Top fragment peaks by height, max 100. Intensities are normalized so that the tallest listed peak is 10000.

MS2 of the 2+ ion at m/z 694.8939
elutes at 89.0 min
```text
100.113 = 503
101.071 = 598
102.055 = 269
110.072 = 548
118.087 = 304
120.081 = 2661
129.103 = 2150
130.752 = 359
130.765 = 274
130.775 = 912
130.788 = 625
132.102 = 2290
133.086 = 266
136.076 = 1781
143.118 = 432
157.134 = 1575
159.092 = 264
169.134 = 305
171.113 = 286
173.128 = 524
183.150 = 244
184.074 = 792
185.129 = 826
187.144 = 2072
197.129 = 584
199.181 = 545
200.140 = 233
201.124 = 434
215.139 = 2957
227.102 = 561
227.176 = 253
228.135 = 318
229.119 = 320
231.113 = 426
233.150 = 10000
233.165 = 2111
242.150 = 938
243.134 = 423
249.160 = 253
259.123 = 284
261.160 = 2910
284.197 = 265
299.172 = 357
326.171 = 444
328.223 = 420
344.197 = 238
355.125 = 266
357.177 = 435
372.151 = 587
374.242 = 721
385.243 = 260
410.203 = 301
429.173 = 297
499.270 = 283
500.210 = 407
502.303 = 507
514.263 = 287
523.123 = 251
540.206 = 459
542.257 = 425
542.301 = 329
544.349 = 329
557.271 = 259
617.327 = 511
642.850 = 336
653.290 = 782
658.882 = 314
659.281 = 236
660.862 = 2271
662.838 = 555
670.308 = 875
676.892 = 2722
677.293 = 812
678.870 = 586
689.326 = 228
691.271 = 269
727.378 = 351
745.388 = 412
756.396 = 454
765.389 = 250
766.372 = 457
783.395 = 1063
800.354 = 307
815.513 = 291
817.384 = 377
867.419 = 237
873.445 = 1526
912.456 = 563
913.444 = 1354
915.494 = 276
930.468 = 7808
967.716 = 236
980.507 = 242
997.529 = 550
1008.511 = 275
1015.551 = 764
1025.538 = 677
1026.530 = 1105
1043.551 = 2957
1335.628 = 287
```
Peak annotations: y1 +L = 132.102, y2 +T = 233.150, y9 = 1015.551, b2 +FL = 261.160, b3 +I = 374.242, b4 +Q = 502.303, b5 +D = 617.327, b6 +Q = 745.388, b7 +Q = 873.445, b8 +G = 930.468, b9 +L = 1043.551, y2-H2O = 215.139, y3-H2O = 328.223, y9-H2O = 997.529, b6-H2O = 727.378, b8-H2O = 912.456, b8-NH3 = 913.444, b9-H2O = 1025.538, b9-NH3 = 1026.530, a2 = 233.165, internal GL-CO = 143.118, internal GL = 171.113, internal LI-CO = 199.181, internal LI = 227.176, internal IQ = 242.150, internal GLI = 284.197, internal QGL = 299.172, internal IQD = 357.177, internal QDQ = 372.151, internal GLIT = 385.243, internal DQQG = 429.173, internal QDQQ = 500.210, imm. Q = 101.071, imm. F = 120.081
Interpretation: FLIQDQQGLITL
Probability correct: 99%
Modifications: none | Molecular formula: C64H105N15O19 | Precursor mass error: +1.5 ppm | Bond coverage: 10 of 11 | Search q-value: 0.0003 | From protein: STAM-binding protein (STAMBP, O95630) | Position in protein: 320-331 | Organism: Homo sapiens | Stretches of unproven order: F1-L2

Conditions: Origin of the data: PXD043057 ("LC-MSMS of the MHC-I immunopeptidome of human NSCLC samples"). Taxonomy: Homo sapiens. Note that the peptides were measured with no protease digestion. Analysis was carried out on orbitrap.